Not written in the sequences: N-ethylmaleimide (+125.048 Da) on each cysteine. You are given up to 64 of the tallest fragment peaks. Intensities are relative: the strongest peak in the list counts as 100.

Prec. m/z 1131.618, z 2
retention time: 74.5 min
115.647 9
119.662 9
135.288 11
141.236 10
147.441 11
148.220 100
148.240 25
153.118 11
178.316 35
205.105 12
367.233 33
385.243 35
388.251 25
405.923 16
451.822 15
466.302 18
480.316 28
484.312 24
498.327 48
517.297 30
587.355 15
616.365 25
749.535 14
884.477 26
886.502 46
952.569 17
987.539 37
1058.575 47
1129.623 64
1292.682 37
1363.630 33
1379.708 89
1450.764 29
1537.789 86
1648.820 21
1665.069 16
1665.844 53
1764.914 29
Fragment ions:
- b(4)-H2O, 367.233
- b(4), 385.243
- y(3), 388.251
- b(5)-H2O, 480.316
- b(5), 498.327
- y(4), 517.297
- y(5), 616.365
- y(8), 886.502
- y(9), 987.539
- y(10), 1058.575
- y(11), 1129.623
- y(12), 1292.682
- y(13), 1379.708
- y(14), 1450.764
- y(15), 1537.789
- y(16)-NH3, 1648.820
- y(16), 1665.844
- y(17), 1764.914
Peptide call: VAITLVQSASYAATGNVVEIQK (secure)
Formula: C100H168N26O33
Calculated mass: 2261.2267 Da
Intensity explained: 64%
Bonds covered: 14 of 21
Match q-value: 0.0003
Precursor neutral mass: 2261.221 Da
Residues the ladder does not order: V1-T4, G15-V17, I20-K22

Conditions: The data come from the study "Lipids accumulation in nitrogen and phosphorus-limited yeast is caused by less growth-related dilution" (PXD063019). Organisms in this study: Yarrowia lipolytica and Rhodotorula toruloides. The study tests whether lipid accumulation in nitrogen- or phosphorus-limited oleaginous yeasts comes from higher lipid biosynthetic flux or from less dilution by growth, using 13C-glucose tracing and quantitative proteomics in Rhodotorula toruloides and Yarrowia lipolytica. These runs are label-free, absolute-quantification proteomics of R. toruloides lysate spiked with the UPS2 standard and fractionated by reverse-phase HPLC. The sample: strain: IFO0880; material: cells; method: label-free data-dependent acquisition, Orbitrap Fusion Lumos. Proteins were proteolysed with trypsin. Ions fragmented via HCD.